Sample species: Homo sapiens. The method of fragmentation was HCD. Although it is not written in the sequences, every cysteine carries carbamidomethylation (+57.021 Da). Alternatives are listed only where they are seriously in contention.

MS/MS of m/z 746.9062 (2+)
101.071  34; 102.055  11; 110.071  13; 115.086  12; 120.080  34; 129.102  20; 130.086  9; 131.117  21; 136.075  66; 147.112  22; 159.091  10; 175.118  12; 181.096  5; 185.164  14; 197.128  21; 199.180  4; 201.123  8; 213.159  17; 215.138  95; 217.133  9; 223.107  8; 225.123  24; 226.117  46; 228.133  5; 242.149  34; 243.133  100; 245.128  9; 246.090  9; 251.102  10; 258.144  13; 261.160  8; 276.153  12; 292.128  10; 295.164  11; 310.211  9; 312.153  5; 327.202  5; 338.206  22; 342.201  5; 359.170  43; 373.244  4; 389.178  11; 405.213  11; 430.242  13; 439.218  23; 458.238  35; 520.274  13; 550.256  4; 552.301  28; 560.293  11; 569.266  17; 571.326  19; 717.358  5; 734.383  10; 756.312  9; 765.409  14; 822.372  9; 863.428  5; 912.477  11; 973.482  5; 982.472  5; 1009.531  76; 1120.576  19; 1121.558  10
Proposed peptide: ELLQPFNVLYEK - 99%
Modifications: none
Formula: C71H109N15O20
Calculated mass: 1491.7973 Da
Precursor error: +0.3 ppm
Share of listed intensity explained: 74%
Organism: Homo sapiens
Observed mass: 1491.798 Da
Stretches of unproven order: E1-L2, L3-Q4, N7-V8
Fragment annotation: imm. Q at 101.071; a1 at 102.055; imm. F at 120.080; y1-H2O at 129.102; y1-NH3 at 130.086; imm. Y at 136.075; y1 at 147.112; int. VL-CO at 185.164; int. VL at 213.159; a2 at 215.138; int. PF-CO at 217.133; b2-H2O at 225.123; int. QP at 226.117; int. LQ at 242.149; b2 at 243.133; int. PF at 245.128; y2-H2O at 258.144; y2 at 276.153; int. NVL at 327.202; b3-H2O at 338.206; int. PFN at 359.170; y3 at 439.218; int. PFNV at 458.238; y4 at 552.301; y9-H2O 2+ at 560.293; int. PFNVL at 571.326; int. PFNVLY at 734.383; y6 at 765.409; y7 at 912.477; y8 at 1009.531; y9-NH3 at 1120.576